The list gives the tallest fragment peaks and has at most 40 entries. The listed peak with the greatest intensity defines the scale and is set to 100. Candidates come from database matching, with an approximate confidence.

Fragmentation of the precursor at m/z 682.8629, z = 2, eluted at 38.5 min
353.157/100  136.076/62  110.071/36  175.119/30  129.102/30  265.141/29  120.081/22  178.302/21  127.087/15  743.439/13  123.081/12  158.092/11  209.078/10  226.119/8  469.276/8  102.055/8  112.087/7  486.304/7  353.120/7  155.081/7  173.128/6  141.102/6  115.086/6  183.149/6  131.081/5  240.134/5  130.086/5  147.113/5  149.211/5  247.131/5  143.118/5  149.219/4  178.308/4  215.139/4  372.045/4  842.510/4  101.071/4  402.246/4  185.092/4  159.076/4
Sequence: SAYNSVGSLPLTR
ID confidence: good, 90%
PTMs: none | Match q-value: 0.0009 | Protein match: Peptidase M3A/M3B catalytic domain-containing protein (O3P69_000679, A0AAW0UUQ1) | Position in protein: 78-90 | Measured neutral mass: 1363.711 Da | Order not fixed by the main ion series: S1-A2, Y3-S5, G7-L9, P10-T12
What each peak is:
353.157/100[unassigned]  136.076/62[imm. Y]  110.071/36[unassigned]  175.119/30[y1]  129.102/30[unassigned]  265.141/29[unassigned]  120.081/22[unassigned]  178.302/21[unassigned]  127.087/15[unassigned]  743.439/13[y7]  123.081/12[unassigned]  158.092/11[y1-17]  209.078/10[unassigned]  226.119/8[unassigned]  469.276/8[y4-17]  102.055/8[unassigned]  112.087/7[imm. R-17]  486.304/7[y4]  353.120/7[unassigned]  155.081/7[unassigned]  173.128/6[unassigned]  141.102/6[unassigned]  115.086/6[unassigned]  183.149/6[unassigned]  131.081/5[a2]  240.134/5[unassigned]  130.086/5[unassigned]  147.113/5[unassigned]  149.211/5[unassigned]  247.131/5[unassigned]  143.118/5[unassigned]  149.219/4[unassigned]  178.308/4[unassigned]  215.139/4[unassigned]  372.045/4[unassigned]  842.510/4[y8]  101.071/4[unassigned]  402.246/4[unassigned]  185.092/4[unassigned]  159.076/4[b2]

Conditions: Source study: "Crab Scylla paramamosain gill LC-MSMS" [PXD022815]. Source species: Scylla paramamosain. Gill proteins extracted with 8 M urea and sonication, cleaned up, separated by SDS-PAGE in five fractions, in-gel trypsin digestion, fractions pooled; C18 nanoLC with 194 min gradient on Orbitrap Fusion Lumos, DDA HCD; MaxQuant LFQ. The proteins underwent trypsin digestion. The spectra come from Orbitrap Fusion Lumos, and fragmentation was by HCD.